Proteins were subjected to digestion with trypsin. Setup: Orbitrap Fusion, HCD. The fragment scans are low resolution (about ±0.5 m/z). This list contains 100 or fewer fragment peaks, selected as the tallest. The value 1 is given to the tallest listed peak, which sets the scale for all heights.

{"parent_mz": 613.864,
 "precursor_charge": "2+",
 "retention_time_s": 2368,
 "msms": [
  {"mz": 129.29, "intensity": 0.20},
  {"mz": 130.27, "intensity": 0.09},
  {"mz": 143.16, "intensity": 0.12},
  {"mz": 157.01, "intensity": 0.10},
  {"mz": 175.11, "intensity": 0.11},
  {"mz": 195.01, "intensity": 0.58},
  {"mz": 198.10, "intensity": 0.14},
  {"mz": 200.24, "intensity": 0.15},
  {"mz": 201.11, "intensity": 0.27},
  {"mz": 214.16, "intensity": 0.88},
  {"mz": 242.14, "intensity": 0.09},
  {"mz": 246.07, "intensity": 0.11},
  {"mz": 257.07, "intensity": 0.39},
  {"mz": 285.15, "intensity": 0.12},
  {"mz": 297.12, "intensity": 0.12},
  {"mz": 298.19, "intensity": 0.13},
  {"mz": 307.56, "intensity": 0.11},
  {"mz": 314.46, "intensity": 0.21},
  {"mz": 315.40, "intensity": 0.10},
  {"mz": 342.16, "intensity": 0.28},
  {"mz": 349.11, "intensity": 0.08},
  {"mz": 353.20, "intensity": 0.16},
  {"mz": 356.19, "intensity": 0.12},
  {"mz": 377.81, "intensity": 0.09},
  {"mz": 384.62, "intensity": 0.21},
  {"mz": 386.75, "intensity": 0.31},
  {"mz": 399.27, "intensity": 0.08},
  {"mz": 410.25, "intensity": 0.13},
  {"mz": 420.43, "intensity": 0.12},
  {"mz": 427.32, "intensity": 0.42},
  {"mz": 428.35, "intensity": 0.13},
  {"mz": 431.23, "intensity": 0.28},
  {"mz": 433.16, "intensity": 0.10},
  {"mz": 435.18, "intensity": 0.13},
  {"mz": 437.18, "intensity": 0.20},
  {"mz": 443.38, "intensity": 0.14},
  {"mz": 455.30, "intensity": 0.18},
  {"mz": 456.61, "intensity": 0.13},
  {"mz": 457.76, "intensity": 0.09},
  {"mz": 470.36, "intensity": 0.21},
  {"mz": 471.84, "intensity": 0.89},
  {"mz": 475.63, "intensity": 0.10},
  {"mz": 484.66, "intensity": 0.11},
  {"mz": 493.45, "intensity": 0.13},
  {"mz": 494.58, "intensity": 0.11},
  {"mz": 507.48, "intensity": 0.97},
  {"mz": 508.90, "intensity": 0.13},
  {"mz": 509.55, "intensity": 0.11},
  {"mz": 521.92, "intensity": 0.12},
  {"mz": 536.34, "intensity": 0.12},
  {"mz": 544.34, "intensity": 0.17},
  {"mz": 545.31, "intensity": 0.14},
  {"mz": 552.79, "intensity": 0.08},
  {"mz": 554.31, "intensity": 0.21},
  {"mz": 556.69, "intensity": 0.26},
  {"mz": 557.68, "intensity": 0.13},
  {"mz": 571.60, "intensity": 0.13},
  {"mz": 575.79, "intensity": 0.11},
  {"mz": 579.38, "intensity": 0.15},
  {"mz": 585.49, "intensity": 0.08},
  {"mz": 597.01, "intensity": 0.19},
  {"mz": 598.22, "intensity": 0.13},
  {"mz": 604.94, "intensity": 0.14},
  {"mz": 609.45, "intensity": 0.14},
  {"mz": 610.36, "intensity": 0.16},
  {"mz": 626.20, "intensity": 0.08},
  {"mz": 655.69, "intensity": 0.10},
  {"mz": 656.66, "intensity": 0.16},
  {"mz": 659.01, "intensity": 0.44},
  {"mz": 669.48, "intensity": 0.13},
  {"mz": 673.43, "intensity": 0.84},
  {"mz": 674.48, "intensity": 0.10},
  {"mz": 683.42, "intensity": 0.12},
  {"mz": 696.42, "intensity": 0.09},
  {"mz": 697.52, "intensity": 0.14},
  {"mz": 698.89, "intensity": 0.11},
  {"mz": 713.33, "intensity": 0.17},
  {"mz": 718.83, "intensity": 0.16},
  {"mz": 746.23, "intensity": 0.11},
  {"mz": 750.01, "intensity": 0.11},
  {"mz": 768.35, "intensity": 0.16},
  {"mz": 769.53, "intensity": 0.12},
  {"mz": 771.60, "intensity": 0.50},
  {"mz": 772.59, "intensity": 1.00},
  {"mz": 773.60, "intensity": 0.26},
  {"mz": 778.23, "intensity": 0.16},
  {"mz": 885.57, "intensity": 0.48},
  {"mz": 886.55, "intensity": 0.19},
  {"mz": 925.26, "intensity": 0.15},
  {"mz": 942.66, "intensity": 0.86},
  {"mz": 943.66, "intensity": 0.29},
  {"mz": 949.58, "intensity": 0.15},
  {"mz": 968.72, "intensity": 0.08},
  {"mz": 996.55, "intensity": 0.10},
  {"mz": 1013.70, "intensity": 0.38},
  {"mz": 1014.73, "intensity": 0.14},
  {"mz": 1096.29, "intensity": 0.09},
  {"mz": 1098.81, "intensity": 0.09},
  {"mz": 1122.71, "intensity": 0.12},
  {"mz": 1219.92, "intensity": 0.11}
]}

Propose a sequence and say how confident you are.
GGVAGLVELQRK (0.99)

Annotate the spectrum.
{"b3": 214.16, "b4": 285.15, "b5": 342.16, "y6²⁺": 386.75, "y3": 431.23, "y7²⁺": 443.38, "b6": 455.30, "y8²⁺": 471.84, "y9²⁺": 507.48, "b7-H2O": 536.34, "y4": 544.34, "b7": 554.31, "y11²⁺": 585.49, "prec-H2O²⁺": 604.94, "y5": 673.43, "y5 13C": 674.48, "b8": 683.42, "y6": 772.59, "y6 13C": 773.60, "y7": 885.57, "y7 13C": 886.55, "y8": 942.66, "y8 13C": 943.66, "y9": 1013.70, "y9 13C": 1014.73}

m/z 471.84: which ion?
m/z 471.84 is assigned as y8²⁺, that is, the last 8 residues (GLVELQRK), charge 2+.